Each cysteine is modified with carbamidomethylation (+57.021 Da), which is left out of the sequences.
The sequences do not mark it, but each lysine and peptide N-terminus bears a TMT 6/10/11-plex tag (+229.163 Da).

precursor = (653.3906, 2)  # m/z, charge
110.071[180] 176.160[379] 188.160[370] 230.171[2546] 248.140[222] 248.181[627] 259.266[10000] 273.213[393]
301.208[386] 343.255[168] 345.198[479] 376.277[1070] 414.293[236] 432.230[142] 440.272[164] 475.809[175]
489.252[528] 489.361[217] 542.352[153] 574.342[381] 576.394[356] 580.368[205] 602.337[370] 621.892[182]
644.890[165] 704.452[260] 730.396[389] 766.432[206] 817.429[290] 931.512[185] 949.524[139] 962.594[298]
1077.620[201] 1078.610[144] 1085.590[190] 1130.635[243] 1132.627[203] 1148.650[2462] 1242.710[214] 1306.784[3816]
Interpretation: DSGIQSLK
P(correct): 0.90
Mods: only the fixed ones
Elemental formula: C51[13C]8H102N12[15N]2O18
Explained intensity: 24%
Cleavages seen: 7 of 7
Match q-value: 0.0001
Species: Bacillus subtilis
Ion assignments:
whole tag: 230.171
b1: 345.198
y1: 376.277
b2: 432.230
b3: 489.252
y2: 489.361
a4: 574.342
y3: 576.394
b4: 602.337
y4: 704.452
b5: 730.396
b6: 817.429

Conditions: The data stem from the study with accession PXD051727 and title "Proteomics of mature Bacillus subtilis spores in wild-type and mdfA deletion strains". Material from Bacillus subtilis PY79 was analysed. The sample: strain: PY79; material: mature spores; extract: high pH reversed-phase peptide fraction; fraction: 4. The sample was digested using trypsin. Instrument | Orbitrap Fusion.